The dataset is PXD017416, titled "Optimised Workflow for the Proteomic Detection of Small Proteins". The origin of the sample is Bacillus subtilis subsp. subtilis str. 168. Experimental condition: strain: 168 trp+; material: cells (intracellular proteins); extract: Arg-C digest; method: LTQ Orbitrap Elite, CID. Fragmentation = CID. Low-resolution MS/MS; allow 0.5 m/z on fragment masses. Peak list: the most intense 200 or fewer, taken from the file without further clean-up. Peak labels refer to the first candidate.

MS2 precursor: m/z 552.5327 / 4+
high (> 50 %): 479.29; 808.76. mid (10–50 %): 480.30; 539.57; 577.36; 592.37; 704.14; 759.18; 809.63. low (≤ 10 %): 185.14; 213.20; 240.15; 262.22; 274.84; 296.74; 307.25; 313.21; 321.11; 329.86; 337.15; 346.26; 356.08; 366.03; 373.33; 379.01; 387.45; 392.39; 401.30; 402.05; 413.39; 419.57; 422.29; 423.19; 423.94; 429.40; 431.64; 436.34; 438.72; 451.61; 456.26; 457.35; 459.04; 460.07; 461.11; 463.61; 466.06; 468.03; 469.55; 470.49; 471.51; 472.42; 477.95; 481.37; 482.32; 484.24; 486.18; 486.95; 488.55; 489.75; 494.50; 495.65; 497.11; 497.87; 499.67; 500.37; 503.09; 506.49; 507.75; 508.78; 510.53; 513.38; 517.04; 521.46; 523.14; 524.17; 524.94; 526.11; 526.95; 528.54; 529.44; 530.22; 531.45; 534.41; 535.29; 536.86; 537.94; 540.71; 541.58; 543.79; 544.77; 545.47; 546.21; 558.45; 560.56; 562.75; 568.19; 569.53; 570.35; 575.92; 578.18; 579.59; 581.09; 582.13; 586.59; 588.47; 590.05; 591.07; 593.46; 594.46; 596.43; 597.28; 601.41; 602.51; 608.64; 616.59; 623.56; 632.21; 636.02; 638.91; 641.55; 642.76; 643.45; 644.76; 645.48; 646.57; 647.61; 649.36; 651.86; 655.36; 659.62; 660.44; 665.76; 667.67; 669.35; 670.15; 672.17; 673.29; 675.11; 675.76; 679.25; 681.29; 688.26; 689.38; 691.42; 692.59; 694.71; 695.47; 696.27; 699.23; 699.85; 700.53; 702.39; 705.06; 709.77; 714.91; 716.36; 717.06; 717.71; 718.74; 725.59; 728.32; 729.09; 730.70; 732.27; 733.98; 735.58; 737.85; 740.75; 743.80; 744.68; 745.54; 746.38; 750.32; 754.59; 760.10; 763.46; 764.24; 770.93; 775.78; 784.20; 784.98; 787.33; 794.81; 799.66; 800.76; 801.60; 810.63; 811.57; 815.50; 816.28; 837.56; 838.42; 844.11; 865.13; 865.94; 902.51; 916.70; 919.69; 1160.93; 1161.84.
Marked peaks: y5^2 (296.74), b8^2 (401.30), y3 (422.29), y3 13C (423.19), b9^2 (459.04), y4 (479.29), y4 13C (480.30), b14^3 (506.49), y13^3 (523.14), b15^3 (539.57), b16^3 (577.36), y10^2 or b11^2 (581.09), y5 (592.37), b7 (641.55), y11^2 (646.57), y6 (691.42), y6 13C (692.59), y12^2 (704.14), b14^2 (759.18), y13^2 (784.20), b15-18^2 (799.66), b15^2 (808.76), b16^2 (865.13)
Possible sequences:
- LAKASGLC(cam)DMIKVEVIGC(cam)SR (prob. 99%)
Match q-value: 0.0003 | Source protein: Thiazole synthase (thiG, O31618) | Location: 87-106 | Protein's organism: Bacillus subtilis | Neutral mass: 2206.102 Da | Order not fixed by the main ion series: L1-L7, M10-E14, C18-R20